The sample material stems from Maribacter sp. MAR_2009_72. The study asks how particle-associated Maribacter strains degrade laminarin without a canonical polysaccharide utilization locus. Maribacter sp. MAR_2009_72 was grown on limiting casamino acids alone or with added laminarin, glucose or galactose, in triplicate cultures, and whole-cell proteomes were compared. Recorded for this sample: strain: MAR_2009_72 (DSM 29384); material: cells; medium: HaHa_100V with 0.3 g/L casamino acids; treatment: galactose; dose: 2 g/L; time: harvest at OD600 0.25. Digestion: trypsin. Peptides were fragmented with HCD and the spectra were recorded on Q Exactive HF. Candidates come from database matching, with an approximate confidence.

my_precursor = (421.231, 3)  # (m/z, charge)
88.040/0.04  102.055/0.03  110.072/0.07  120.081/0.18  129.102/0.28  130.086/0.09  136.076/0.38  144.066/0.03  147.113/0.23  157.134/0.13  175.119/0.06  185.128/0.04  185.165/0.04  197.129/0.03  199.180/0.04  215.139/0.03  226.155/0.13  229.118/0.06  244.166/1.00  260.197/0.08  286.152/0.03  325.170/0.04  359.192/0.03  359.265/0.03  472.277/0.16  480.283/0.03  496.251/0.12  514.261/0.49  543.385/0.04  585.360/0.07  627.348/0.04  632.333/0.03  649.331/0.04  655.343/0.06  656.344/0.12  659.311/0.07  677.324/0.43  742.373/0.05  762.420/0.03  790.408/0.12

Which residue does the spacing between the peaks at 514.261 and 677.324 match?
A difference of 163.063 is observed; it matches tyrosine (Y), residue mass 163.063.

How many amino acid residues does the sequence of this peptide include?
It has 10 residues.

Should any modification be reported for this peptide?
No, there is none to report.

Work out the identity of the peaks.
147.11 y1 +K, 244.17 y2 +P, 359.19 y3 +D, 472.28 y4 +L, 585.36 y5 +L, 286.15 b2 +ER, 514.26 b4 +ID, 677.32 b5 +Y, 790.41 b6 +L, 129.10 y1-H2O, 130.09 y1-NH3, 226.16 y2-H2O, 496.25 b4-H2O, 659.31 b5-H2O, 102.06 a1, 649.33 a5, 229.12 int(ID), 88.04 imm D, 136.08 imm Y

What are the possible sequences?
ERIDYLLDPK, probability 99%

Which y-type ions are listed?
y1, y2, y3, y4 and y5.

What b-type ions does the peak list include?
b2, b4, b5 and b6.